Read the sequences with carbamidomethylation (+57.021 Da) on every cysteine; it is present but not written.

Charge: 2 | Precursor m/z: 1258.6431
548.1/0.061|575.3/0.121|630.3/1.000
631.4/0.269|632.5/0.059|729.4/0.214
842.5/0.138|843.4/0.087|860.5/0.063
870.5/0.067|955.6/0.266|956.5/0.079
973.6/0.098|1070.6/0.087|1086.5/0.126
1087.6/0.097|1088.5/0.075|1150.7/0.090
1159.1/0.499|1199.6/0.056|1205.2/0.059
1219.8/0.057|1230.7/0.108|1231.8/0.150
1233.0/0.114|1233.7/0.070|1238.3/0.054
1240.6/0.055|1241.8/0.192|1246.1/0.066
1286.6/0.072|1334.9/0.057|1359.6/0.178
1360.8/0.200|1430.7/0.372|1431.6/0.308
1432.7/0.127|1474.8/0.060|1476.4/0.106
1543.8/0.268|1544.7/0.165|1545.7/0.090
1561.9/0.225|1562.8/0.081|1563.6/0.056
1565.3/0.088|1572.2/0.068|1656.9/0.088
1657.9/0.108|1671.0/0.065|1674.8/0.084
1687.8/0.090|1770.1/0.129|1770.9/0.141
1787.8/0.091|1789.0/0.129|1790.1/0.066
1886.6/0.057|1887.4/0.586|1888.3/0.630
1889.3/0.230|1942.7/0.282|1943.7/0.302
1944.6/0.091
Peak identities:
b5	575.3
y6	630.3
y6 M+1	631.4
y7	729.4
y8	842.5
b8	860.5
y9	955.6
b9	973.6
y10	1070.6
b10	1086.5
b10 M+1	1087.6
y21 2+	1159.1
y11	1230.7
b12	1286.6
y12	1359.6
y13	1430.7
y13 M+1	1431.6
y14	1543.8
b14	1561.9
b14 M+1	1562.8
y15	1656.9
b15-NH3	1657.9
b15	1674.8
y16	1770.1
y16 M+1	1770.9
b16	1787.8
Peptide call: AKPYDGDLLLAECDILVPAASER (near certain, 99%)
Modified residues: only the fixed ones | Calculated monoisotopic mass: 2515.2628 Da | Share of listed intensity explained: 51% | Bonds covered: 13 of 22 | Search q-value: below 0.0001 | Precursor neutral mass: 2515.272 Da | Order not shown by the fragments: A1-K2, P3-D5, G6-D7, P18-R23

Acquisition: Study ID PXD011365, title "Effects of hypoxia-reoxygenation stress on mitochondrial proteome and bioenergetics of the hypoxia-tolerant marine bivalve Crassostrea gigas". Organism(s): Magallana gigas. The sample: material: gill mitochondria; extract: phosphoprotein-enriched mitochondrial proteins. The proteins underwent trypsin digestion. Fragment m/z values are accurate only to about 0.5.